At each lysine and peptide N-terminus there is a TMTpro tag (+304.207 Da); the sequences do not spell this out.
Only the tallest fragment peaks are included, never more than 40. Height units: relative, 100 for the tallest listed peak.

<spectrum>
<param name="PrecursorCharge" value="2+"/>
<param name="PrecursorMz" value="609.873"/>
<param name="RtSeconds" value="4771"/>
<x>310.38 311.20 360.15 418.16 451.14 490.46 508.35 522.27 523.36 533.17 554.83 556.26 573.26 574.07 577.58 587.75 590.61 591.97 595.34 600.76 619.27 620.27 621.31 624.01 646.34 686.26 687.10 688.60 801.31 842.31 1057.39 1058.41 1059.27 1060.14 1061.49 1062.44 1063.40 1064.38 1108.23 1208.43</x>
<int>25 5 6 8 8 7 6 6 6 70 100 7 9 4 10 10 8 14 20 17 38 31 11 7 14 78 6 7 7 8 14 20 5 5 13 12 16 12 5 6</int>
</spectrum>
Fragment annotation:
y(5)+	573.26
y(6)+	686.26
y(7)+	801.31
b(1)+	418.16
b(2)+	533.17
b(3)+	646.34
b(5)+	842.31
y(3)-NH3+	360.15
y(5)-NH3+	556.26
p-H2O++	600.76
y(5)+ 13C	574.07
y(6)+ 13C	687.10
Best candidate: LDLPVTTR (95%)
Chemical formula: C48[13C]7H96N12[15N]2O16
Calculated mass: 1217.7304 Da
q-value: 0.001
Taxon: Homo sapiens
Observed mass: 1217.731 Da
Residues whose order the peaks leave open: P4-V5, T6-R8

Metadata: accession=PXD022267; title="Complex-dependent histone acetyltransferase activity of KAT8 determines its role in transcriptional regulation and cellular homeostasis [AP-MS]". The sample analysed here came from Homo sapiens. Recorded for this sample: strain: THP-1; material: cells, anti-FLAG immunoprecipitate; treatment: anti-FLAG pull-down; mixed bait: parental, FLAG-KANSL2, FLAG-KANSL3, FLAG-KAT8. Protein cleavage by trypsin. Acquired on Orbitrap Fusion Lumos with CID. Fragment masses are of low resolution, good to about 0.5 m/z.